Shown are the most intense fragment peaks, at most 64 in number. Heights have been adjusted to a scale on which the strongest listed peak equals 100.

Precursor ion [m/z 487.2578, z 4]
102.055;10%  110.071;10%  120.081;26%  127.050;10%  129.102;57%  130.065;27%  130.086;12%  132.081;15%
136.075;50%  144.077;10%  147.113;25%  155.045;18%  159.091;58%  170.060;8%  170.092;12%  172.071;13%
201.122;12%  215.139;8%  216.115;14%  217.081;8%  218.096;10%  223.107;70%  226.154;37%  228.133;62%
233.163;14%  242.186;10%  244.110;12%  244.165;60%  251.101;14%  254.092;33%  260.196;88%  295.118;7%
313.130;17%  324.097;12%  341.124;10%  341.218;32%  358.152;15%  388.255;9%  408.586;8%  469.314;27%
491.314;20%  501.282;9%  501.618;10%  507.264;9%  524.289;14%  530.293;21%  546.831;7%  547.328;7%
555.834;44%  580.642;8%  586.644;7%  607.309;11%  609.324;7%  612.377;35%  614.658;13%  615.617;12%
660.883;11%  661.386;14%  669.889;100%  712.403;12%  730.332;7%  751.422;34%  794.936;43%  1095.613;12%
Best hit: NGWSYDIEERKVPKPK
Estimated probability: 99%
Elemental formula: C88H136N24O26; Calculated mass: 1945.0058 Da; Mass error: -1.9 ppm; Intensity explained: 62%; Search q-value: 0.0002; Source protein: NADH dehydrogenase [ubiquinone] iron-sulfur protein 4, mitochondrial (NDUFS4, O43181); Residues: 141-156; Organism: Homo sapiens
What each peak is: 102.06 imm. E, 129.10 y1-H2O, 130.09 y1-NH3, 136.08 imm. Y, 144.08 a2, 147.11 y1, 155.05 b2-NH3, 159.09 imm. W, 172.07 b2, 216.12 GW-CO internal, 223.11 SY-CO internal, 226.15 y2-H2O, 244.11 GW internal, 244.17 y2, 251.10 SY internal, 341.12 b3-NH3, 358.15 b3, 408.59 y10 3+, 469.31 y4, 491.31 y8 2+, 501.28 y12 3+, 501.62 y12 3+ isotope, 530.29 y13 3+, 546.83 y9-H2O 2+, 547.33 y9-H2O 2+ isotope, 555.83 y9 2+, 612.38 y10 2+, 660.88 y11-H2O 2+, 661.39 y11-H2O 2+ isotope, 669.89 y11 2+, 751.42 y12 2+, 794.94 y13 2+

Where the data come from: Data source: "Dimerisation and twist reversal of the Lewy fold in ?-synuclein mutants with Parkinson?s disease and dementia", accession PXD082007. Sample from Homo sapiens. Sample conditions: material: brain; extract: sarkosyl-insoluble fraction; method: label-free LC-MS/MS, Q Exactive Plus. enzyme=trypsin. Fragmentation used: HCD.